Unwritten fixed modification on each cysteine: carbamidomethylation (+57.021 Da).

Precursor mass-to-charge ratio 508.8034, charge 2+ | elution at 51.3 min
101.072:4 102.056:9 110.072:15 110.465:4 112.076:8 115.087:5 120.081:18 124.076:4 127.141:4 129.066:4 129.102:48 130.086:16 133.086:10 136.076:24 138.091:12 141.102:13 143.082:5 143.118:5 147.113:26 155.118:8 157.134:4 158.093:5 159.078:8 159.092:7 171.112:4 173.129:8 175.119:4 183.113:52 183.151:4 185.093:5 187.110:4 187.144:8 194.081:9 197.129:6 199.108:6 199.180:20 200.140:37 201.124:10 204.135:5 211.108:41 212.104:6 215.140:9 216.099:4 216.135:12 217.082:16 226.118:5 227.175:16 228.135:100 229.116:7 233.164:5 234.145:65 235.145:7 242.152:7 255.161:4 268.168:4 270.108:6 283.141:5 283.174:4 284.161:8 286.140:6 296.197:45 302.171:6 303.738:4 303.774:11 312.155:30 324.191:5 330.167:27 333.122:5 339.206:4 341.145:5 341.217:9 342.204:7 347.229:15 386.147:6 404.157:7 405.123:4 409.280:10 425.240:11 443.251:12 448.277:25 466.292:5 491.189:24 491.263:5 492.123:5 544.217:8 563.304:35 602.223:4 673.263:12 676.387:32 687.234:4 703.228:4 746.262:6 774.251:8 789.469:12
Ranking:
- LNIIDTLSK | 99%
Modified residues: none; Precursor error: +0.9 ppm; Explained intensity: 48%; Cleavages seen: 7 of 8; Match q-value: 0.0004; Measured neutral mass: 1015.592 Da; Residues whose order the peaks leave open: L1-N2
Matched peaks:
228.135 b(2)
234.145 y(2)
129.102 y(1)-H2O
211.108 b(2)-NH3
200.140 a(2)
563.304 y(5)
676.387 y(6)
312.155 internal IDT-H2O
330.167 internal IDT
147.113 y(1)
448.277 y(4)
130.086 y(1)-NH3
347.229 y(3)
216.135 y(2)-H2O
789.469 y(7)
443.251 y(8)-H2O++
341.217 b(3)
284.161 internal TLS-H2O
342.204 internal IID
235.145 y(2) M+1
302.171 internal TLS
324.191 b(3)-NH3

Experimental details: Sample organism: Drosophila melanogaster. The protein sample was treated with trypsin for digestion. Fragment spectra were generated by HCD and measured on Q Exactive.